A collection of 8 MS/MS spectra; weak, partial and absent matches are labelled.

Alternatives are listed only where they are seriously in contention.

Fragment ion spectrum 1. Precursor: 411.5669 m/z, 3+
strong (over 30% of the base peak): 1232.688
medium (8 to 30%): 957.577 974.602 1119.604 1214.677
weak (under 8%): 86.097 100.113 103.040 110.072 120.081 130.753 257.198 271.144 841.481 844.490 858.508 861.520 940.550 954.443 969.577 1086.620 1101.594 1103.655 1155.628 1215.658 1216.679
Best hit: EEVRQFRRL
Probability: 0.80
Annotation:
mz,ion
1232.688,precursor
974.602,y7
957.577,y7-NH3
1101.594,b8
858.508,y6-NH3
1103.655,y8
1086.620,y8-NH3
86.097,imm. L/I
120.081,imm. F

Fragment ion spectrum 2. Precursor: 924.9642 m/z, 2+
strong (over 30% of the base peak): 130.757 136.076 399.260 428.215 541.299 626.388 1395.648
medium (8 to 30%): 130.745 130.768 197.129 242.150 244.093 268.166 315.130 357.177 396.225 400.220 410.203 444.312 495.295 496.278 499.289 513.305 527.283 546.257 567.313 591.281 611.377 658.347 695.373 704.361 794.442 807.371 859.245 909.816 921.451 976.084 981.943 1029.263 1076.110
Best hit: none found

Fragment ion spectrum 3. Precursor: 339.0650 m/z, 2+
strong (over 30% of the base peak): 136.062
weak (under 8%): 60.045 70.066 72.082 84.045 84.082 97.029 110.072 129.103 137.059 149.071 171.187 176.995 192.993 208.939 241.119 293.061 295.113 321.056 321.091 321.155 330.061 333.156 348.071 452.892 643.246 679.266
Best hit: no reliable match

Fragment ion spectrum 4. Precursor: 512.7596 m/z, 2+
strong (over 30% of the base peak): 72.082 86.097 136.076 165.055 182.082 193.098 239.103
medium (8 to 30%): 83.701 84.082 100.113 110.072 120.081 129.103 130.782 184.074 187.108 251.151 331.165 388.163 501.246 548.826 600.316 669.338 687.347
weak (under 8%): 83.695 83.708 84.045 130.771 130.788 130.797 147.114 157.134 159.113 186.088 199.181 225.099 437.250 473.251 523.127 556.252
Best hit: YSHLVSVGY
Probability: 0.98
Modified residues: none | Share of listed intensity explained: 64% | Bonds covered: 6 of 8
Annotation:
mz,ion
182.082,y1
239.103,y2
136.076,imm. Y
86.097,imm. L/I
72.082,imm. V
501.246,b4
669.338,b6-H2O
388.163,b3
600.316,b5
187.108,int(VS)
110.072,imm. H
251.151,int(HL)
687.347,b6
437.250,int(SHLV)
473.251,a4
225.099,int(SH)
159.113,int(VS-CO)

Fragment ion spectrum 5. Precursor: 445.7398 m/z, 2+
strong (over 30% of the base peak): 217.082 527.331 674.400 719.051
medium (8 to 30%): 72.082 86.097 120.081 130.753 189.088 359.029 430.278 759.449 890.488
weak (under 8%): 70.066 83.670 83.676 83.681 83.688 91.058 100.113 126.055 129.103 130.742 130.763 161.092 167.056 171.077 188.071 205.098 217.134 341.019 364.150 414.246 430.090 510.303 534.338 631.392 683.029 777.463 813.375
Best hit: SEFPAARL
Probability: 0.75
Annotation:
mz,ion
527.331,y5
217.082,b2
674.400,y6
120.081,imm. F
189.088,a2
86.097,imm. L/I
430.278,y4
70.066,imm. P
364.150,b3
510.303,y5-NH3

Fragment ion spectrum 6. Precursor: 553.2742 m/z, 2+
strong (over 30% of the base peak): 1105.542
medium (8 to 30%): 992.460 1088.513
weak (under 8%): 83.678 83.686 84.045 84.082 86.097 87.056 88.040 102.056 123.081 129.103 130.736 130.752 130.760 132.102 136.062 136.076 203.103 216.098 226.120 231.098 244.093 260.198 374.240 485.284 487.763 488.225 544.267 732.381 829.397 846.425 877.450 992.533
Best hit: unknown

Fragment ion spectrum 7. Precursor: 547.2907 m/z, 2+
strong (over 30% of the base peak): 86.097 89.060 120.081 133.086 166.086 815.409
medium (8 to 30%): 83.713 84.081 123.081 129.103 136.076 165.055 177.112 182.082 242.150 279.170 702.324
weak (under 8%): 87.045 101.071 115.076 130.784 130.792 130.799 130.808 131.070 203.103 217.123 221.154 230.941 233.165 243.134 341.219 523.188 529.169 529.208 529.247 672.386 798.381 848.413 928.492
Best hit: KQMQDALLF
Probability: 0.70
Annotation:
mz,ion
86.097,imm. L/I
120.081,imm. F
166.086,y1
815.409,b7
702.324,b6
279.170,y2
84.081,imm. K-NH3
101.071,imm. Q
928.492,b8
798.381,b7-NH3

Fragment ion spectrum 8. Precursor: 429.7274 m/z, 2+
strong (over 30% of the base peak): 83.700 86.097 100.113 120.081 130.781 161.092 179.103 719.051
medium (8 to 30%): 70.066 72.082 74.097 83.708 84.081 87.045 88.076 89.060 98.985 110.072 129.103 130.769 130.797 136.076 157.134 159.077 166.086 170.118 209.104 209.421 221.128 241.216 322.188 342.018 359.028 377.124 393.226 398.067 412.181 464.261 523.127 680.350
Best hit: LAHAAFSAA
Probability: 0.75
Annotation:
mz,ion
120.081,imm. F
86.097,imm. L/I
161.092,y2
393.226,b4
464.261,b5
680.350,b7-H2O
322.188,b3
110.072,imm. H
157.134,a2

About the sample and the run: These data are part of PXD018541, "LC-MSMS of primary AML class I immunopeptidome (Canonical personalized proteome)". organism=Homo sapiens. A protease was not used on the sample before the peptides were measured. Instrument | Q Exactive HF.